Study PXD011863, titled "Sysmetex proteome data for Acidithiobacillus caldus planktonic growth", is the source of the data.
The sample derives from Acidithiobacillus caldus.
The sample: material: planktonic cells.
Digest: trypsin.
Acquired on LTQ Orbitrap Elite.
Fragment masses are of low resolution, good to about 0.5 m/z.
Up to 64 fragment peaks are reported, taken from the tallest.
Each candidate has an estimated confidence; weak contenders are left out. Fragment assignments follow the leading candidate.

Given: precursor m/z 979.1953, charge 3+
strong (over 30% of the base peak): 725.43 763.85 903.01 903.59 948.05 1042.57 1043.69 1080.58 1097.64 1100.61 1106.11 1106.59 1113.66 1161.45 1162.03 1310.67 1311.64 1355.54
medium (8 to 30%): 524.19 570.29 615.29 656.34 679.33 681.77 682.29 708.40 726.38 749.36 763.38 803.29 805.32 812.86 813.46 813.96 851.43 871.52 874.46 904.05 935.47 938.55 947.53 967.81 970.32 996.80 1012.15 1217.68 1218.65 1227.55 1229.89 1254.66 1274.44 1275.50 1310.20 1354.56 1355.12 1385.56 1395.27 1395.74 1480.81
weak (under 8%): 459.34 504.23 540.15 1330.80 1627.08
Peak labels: [(459.34, "y5"), (524.19, "b5-NH3"), (708.40, "b7-NH3"), (725.43, "b7"), (726.38, "b7 iso1"), (805.32, "b16++ or b8-NH3"), (871.52, "y9"), (874.46, "y18++"), (903.01, "b18-H2O++"), (938.55, "b19-H2O++"), (947.53, "b19++"), (1042.57, "y11"), (1043.69, "y11 iso1"), (1106.11, "y23++"), (1113.66, "y12"), (1310.20, "b27++"), (1395.27, "b29++"), (1480.81, "b14")]
Candidates, best first: {"AILDQLAPNGPVYQAGTLAGNPLAMAAGLK": 0.60}
Measured neutral mass: 2934.564 Da